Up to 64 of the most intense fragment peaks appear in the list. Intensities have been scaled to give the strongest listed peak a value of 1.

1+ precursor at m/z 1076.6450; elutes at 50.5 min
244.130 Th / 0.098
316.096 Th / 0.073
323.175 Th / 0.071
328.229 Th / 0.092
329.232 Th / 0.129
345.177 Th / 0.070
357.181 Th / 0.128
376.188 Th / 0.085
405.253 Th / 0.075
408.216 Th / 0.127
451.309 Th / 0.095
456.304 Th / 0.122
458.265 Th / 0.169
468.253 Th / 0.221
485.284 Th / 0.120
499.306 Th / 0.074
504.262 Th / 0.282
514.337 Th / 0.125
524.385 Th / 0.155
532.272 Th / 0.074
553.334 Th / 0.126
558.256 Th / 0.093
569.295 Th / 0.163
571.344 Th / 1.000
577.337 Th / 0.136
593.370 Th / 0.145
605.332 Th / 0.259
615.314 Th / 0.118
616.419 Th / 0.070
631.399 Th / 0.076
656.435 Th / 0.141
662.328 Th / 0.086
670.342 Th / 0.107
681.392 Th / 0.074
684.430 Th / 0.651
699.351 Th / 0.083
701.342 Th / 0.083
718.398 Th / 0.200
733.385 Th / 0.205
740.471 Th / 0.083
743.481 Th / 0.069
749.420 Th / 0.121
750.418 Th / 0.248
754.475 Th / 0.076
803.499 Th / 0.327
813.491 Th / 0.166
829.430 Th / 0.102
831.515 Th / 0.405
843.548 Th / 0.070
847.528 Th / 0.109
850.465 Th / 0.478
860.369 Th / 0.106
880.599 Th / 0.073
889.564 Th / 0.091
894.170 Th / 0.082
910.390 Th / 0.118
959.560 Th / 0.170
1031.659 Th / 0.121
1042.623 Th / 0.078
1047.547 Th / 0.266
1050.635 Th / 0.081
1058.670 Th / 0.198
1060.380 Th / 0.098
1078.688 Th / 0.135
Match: IITKDLFQV [very high]
Chemical formula: C51H85N11O14
Error: +9.3 ppm
Species: Homo sapiens
Residues whose order the peaks leave open: K4-D5
Assignments:
mz,ion
749.420,y6
850.465,y7 +T
328.229,b3 +IIT
571.344,b5 +KD
684.430,b6 +L
831.515,b7 +F
959.560,b8 +Q
553.334,b5-H2O
813.491,b7-H2O
656.435,a6
803.499,a7
345.177,int. TKD
376.188,int. DLF
458.265,int. ITKD

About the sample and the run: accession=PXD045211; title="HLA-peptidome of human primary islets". Organism: Homo sapiens. Experimental condition: material: pancreatic islets; clinical group: non-diabetic donor; treatment: none (untreated); extract: HLA class I-bound peptides (W6/32 immunoprecipitation). There was no protease digestion in this experiment. Mass spectrometer used: timsTOF SCP.